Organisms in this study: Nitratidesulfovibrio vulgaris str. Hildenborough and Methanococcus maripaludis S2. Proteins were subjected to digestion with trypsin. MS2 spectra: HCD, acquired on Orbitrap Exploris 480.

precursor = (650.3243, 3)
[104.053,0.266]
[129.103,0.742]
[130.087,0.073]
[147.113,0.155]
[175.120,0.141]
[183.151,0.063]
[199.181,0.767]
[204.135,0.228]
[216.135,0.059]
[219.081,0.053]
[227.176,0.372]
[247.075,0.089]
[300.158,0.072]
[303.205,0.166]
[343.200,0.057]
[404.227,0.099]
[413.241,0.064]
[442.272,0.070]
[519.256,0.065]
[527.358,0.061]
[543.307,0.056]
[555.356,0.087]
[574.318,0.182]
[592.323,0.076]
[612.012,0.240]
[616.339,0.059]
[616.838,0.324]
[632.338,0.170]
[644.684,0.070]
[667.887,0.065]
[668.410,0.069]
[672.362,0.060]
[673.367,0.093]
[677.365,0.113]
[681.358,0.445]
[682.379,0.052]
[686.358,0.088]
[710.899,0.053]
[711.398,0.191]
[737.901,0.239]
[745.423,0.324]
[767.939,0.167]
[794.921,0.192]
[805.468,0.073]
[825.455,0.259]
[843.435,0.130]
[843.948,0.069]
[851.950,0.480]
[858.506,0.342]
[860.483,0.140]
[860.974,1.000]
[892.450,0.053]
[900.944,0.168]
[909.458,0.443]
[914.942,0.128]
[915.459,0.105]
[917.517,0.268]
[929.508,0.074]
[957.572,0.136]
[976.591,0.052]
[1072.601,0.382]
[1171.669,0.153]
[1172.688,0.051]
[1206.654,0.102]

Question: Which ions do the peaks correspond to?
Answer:
y_1: 175.120
y_7: 929.508
y_8^2: 543.307
y_9^2: 616.838
y_10^2: 681.358
y_11^2: 737.901
y_12^2: 794.921
y_13^2: 851.950
y_14^2: 909.458
b_2: 247.075
y_10-H2O^2: 672.362
y_13-NH3^2: 843.435
y_14-NH3^2: 900.944
a_2: 219.081
imm(M): 104.053

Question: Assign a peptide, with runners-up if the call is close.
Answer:
  MDNNLEFRPWTQNKR [0.99]
Probable second peptide in the scan: KVDVIIIDTAGR, charge 2, m/z 650.39; its peaks: b_3 343.200, y_4 404.227, y_5 519.256, b_5 555.356, y_6 632.338, y_7 745.423, y_8 858.506, y_9 957.572, y_10 1072.601, y_11 1171.669